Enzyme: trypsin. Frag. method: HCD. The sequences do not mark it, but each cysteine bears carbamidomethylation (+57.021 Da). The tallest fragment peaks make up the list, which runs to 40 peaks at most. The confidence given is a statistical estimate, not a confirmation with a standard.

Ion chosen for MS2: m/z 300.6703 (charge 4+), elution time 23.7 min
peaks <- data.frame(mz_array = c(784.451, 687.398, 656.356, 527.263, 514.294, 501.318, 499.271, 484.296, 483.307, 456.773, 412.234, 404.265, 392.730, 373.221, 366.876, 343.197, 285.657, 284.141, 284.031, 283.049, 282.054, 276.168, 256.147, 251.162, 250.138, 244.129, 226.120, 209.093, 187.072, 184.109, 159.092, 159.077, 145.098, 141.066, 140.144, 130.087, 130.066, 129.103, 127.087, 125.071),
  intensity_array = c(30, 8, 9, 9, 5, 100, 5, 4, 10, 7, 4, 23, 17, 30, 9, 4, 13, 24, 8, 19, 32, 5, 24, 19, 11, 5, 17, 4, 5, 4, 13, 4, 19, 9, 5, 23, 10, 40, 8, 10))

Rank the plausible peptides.
TADKPWPTRK
Probability: 0.99

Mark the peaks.
129.103 (y1-18), 130.087 (y1-17), 145.098 (a2), 159.077 (int. AD-28), 159.092 (imm W), 187.072 (int. AD), 244.129 (int. DK), 251.162 (y4^2), 256.147 (int. PW-28), 284.141 (int. PW), 343.197 (y8^3), 366.876 (y9^3), 392.730 (y6^2), 404.265 (y3), 412.234 (int. KPW), 456.773 (y7^2), 483.307 (y4-18), 484.296 (y4-17), 501.318 (y4), 514.294 (y8^2), 527.263 (int. DKPW), 687.398 (y5), 784.451 (y6)

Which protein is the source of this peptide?
Protein KRBA1 (KRBA1, A5PL33), residues 157 to 166.

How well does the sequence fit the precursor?
Compared with the calculated m/z (300.6687), the error amounts to +5.2 ppm.

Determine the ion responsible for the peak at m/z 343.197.
m/z 343.197, ion y8^3, the last 8 residues (DKPWPTRK), charge 3+.